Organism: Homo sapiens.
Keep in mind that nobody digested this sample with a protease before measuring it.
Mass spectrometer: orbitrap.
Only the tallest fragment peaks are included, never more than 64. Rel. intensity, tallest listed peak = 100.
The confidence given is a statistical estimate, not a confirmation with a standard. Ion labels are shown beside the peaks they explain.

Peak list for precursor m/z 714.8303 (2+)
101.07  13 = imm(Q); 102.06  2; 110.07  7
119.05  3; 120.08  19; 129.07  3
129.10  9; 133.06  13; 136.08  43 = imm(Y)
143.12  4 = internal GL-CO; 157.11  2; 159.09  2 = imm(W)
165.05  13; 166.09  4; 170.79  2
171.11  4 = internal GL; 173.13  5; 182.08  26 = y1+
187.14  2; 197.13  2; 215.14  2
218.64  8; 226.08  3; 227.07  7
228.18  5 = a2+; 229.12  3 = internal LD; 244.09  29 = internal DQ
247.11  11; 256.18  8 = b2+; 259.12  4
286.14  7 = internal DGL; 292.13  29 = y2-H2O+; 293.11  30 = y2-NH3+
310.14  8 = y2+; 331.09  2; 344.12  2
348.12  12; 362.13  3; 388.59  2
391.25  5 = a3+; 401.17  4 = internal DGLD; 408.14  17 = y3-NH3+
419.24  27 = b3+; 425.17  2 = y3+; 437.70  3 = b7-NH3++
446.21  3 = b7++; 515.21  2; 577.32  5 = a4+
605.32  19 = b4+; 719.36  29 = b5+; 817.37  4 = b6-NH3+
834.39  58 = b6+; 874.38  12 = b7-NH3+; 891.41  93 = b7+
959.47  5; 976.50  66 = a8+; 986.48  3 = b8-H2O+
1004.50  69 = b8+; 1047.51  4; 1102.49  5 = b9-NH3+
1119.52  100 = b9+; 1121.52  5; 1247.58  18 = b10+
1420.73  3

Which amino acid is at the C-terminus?
Tyrosine, i.e. Y.

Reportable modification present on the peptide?
No.

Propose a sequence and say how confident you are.
RVYWNDGLDQY
Confidence in the match: 99%
Runners-up: none

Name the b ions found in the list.
b2, b3, b4, b5, b6, b7, b8, b9 and b10.

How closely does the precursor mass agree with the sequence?
Theoretical m/z = 714.8308, thus error = -0.7 ppm.

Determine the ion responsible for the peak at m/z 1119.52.
m/z: 1119.52 | Ion: b9+ | Description: the first 9 residues (RVYWNDGLD), charge 1+